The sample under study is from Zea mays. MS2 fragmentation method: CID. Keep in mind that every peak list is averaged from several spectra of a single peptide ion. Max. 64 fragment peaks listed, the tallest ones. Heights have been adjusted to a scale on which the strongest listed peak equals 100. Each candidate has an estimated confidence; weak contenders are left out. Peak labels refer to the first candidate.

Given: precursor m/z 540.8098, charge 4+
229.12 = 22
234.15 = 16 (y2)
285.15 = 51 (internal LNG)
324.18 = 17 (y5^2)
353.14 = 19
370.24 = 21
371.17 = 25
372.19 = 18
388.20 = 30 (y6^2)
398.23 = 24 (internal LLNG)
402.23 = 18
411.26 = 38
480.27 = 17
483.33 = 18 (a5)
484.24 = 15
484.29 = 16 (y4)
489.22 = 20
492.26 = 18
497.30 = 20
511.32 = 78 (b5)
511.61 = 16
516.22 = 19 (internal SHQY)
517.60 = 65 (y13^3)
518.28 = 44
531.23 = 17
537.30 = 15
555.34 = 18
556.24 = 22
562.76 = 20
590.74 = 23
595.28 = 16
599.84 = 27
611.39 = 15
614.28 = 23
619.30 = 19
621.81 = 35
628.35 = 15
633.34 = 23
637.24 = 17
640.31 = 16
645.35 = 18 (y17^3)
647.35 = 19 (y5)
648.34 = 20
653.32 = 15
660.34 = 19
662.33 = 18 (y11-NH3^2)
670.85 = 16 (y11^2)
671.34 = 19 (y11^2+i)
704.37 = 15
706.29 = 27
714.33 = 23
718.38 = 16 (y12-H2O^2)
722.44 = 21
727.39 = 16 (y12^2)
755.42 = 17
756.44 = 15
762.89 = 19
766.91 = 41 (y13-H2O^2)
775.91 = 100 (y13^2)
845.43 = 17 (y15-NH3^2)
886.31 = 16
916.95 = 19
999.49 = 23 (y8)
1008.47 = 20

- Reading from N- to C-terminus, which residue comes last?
  Lysine (K)

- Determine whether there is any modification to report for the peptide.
  Modifications to report: none.

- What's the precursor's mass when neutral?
  Result 2159.210 Da; calc: (m/z − 1.00728) × 4.

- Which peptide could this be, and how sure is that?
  {"ILLNGVPLVEISHQYLHSK": 0.99}

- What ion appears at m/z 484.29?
  It is y4 at m/z 484.29: the last 4 residues (LHSK), charge 1+.